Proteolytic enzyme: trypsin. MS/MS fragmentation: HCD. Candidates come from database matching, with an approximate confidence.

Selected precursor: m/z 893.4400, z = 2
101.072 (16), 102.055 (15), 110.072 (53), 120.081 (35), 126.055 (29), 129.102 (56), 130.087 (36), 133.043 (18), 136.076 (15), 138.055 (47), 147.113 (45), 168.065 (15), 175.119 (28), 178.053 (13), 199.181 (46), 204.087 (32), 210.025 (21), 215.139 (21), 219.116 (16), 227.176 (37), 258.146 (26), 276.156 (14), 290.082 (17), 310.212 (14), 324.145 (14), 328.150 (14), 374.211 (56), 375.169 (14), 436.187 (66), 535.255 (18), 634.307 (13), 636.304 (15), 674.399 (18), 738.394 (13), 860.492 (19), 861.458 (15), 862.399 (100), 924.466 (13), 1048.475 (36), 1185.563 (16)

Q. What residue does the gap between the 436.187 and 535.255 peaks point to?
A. Gap 99.068: valine (V), residue mass 99.068.

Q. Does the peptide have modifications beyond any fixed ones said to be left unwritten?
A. Yes, it is modified: oxidation on M3 and carbamidomethylation on C12.

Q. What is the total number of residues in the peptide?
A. A total of 14 residues.

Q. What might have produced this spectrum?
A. LIM(ox)VQHWPETVC(cam)EK
Est. probability: 0.99

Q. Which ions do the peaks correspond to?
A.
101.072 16 immonium Q
102.055 15 immonium E
110.072 53 immonium H
120.081 35 ?
126.055 29 ?
129.102 56 y(1)-H2O
130.087 36 y(1)-NH3
133.043 18 immonium C(cam)
136.076 15 ?
138.055 47 ?
147.113 45 y(1)
168.065 15 ?
175.119 28 ?
178.053 13 ?
199.181 46 a(2)
204.087 32 ?
210.025 21 ?
215.139 21 ?
219.116 16 ?
227.176 37 b(2)
258.146 26 y(2)-H2O
276.156 14 y(2)
290.082 17 internal-C(cam)E
310.212 14 b(3)-CH4SO
324.145 14 internal-HW
328.150 14 internal-PET
374.211 56 b(3)
375.169 14 internal-M(ox)VQ
436.187 66 y(3)
535.255 18 y(4)
634.307 13 ?
636.304 15 y(5)
674.399 18 b(6)-CH4SO
738.394 13 b(6)
860.492 19 ?
861.458 15 ?
862.399 100 y(7)
924.466 13 ?
1048.475 36 y(8)
1185.563 16 ?

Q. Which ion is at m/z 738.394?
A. mz=738.394; ion=b(6); description=the first 6 residues (LIMVQH), charge 1+

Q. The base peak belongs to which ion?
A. Ion y(7) is the peak at m/z 862.399: the last 7 residues (PETVCEK), charge 1+.